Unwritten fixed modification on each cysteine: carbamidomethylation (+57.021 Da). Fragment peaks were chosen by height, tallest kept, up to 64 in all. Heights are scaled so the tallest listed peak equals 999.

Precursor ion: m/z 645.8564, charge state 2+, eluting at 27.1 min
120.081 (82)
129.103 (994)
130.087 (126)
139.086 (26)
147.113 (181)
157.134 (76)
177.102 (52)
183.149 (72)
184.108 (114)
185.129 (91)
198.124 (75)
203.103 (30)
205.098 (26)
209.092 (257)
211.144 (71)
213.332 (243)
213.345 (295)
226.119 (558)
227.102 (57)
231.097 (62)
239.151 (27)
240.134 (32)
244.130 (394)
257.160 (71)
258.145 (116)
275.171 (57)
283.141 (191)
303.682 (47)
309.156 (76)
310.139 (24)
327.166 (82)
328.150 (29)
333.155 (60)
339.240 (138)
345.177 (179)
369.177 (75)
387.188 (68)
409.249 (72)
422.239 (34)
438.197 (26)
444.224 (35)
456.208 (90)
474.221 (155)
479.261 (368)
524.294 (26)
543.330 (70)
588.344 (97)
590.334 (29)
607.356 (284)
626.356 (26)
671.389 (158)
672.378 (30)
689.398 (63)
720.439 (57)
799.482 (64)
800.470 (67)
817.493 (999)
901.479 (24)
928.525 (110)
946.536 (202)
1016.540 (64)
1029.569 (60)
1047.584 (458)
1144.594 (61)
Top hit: DKTEPIKGFQK (0.99)
Elemental formula: C58H95N15O18; Calculated mass: 1289.6980 Da; Mass error: +0.2 ppm; Explained intensity: 78%; Cleavages seen: 10 of 10; From protein: Lipoamide acyltransferase component of branched-chain alpha-keto acid dehydrogenase complex, mitochondrial (DBT, P11182); Residues the ladder does not order: none
Ion assignments: 120.081 -> imm F, 129.103 -> y1-H2O, 130.087 -> y1-NH3, 147.113 -> y1, 177.102 -> int GF-CO, 183.149 -> int PI-CO, 203.103 -> int TE-CO, 205.098 -> int GF, 211.144 -> int PI, 226.119 -> b2-H2O, 227.102 -> b2-NH3, 231.097 -> int TE, 244.130 -> b2, 257.160 -> y2-H2O, 258.145 -> y2-NH3, 275.171 -> y2, 327.166 -> b3-H2O, 328.150 -> b3-NH3, 333.155 -> int GFQ, 339.240 -> int PIK, 345.177 -> b3, 409.249 -> y7^2, 422.239 -> y3, 456.208 -> b4-H2O, 474.221 -> b4, 479.261 -> y4, 524.294 -> y9^2, 543.330 -> int PIKGF, 588.344 -> y10^2, 590.334 -> y5-NH3, 607.356 -> y5, 671.389 -> int PIKGFQ, 720.439 -> y6, 800.470 -> y7-NH3, 817.493 -> y7, 928.525 -> y8-H2O, 946.536 -> y8, 1016.540 -> b9, 1029.569 -> y9-H2O, 1047.584 -> y9, 1144.594 -> b10

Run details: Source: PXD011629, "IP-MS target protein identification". The proteins had been digested by trypsin. The method of fragmentation was HCD.